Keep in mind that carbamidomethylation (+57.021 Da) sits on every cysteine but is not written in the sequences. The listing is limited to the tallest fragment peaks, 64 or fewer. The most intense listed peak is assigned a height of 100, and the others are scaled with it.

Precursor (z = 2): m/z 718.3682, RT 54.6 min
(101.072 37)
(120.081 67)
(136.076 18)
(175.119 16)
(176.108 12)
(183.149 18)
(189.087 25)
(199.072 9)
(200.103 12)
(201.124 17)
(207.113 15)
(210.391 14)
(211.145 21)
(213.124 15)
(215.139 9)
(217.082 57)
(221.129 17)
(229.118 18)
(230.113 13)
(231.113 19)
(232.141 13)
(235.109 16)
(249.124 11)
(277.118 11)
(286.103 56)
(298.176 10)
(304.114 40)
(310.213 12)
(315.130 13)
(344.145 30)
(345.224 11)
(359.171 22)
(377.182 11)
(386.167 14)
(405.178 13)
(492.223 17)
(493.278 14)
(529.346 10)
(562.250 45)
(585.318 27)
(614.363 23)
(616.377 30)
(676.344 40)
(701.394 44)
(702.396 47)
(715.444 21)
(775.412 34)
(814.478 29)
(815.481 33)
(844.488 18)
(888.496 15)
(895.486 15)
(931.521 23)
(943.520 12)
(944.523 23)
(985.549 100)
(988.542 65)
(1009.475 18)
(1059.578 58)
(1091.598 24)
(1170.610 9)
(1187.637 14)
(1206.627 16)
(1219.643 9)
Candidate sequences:
#1 SESFPLVLACNAK: 0.99
Molecular formula: C63H102N16O20S | Monoisotopic mass: 1434.7177 Da | Error: +2.9 ppm | Explained intensity: 33% | Measured neutral mass: 1434.722 Da | Order taken from the database: S1-E2, L8-A9, C10-K13
Peak identities:
* 120.081 = imm(F)
* 189.087 = a2
* 199.072 = b2-H2O
* 201.124 = y2-NH3
* 217.082 = b2
* 286.103 = b3-H2O
* 304.114 = b3
* 310.213 = int(PLV)
* 492.223 = y4
* 493.278 = y9^2+
* 676.344 = y6
* 775.412 = y7
* 888.496 = y8
* 985.549 = y9
* 1219.643 = y11

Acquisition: The sample under study is from Actinia fragacea. Experimental condition: extract: SDT buffer protein extract, trypsin digest. The sample was digested using trypsin. Fragmentation was carried out by HCD, with Q Exactive HF as the instrument.